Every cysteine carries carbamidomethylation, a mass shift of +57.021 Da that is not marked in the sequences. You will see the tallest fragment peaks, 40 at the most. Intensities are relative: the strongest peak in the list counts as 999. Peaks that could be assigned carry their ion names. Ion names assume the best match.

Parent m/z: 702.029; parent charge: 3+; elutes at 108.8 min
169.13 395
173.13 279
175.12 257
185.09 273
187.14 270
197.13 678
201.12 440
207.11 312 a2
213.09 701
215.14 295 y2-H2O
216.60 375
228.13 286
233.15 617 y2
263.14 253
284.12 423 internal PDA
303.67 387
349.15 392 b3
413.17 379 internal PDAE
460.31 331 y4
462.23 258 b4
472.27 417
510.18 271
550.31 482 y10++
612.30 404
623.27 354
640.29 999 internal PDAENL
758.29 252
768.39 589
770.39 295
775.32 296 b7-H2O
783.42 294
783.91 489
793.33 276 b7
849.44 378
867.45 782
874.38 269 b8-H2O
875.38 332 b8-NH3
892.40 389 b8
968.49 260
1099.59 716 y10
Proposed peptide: YANLDDTVIPDAENLKVTL, 90%
Modifications: none; Elemental formula: C93H150N22O33; Intensity explained: 42%; Bond coverage: 7 of 18; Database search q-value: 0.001; From protein: 2,3-bisphosphoglycerate-dependent phosphoglycerate mutase (gpmA, P59161); Termini: one end was not made by the enzyme

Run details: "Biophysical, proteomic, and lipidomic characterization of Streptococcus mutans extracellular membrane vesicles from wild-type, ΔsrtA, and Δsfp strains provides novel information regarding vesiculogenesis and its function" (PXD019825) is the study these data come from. The material is from Streptococcus mutans serotype C. Sample conditions: material: cytoplasmic membrane; medium: Terleckyj defined medium; genotype: wild type. For digestion, trypsin was used. The mass spectrometer was Q Exactive HF.